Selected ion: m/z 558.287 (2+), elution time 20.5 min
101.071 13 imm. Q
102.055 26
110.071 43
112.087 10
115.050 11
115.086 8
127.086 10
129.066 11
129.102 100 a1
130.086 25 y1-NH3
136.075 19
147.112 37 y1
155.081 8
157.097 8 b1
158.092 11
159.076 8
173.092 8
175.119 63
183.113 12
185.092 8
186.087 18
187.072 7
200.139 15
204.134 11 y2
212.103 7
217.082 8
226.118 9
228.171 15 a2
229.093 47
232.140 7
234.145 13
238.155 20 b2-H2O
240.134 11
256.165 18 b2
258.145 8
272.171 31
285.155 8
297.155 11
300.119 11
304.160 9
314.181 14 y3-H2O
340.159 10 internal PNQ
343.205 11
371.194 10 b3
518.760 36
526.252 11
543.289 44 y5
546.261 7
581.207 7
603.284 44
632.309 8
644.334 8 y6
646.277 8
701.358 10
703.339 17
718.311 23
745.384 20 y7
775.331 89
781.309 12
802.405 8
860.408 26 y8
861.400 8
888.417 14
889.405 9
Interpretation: (+27.99)-KVDTTPNQGK
Est. probability: 0.75
Also possible: K(+27.99)VDTTPNQGK [0.10]; none of these [0.15]
Protein match: Ribosome-binding protein 1 (RRBP1, Q9P2E9)
Organism: Homo sapiens

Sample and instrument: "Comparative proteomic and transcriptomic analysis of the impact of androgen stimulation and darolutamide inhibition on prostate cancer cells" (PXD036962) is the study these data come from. The sample is from Homo sapiens. Sample conditions: strain: VCaP; material: prostate cancer cell line. The digest was prepared with trypsin. Spectra were acquired by HCD fragmentation; the instrument was Q Exactive Plus.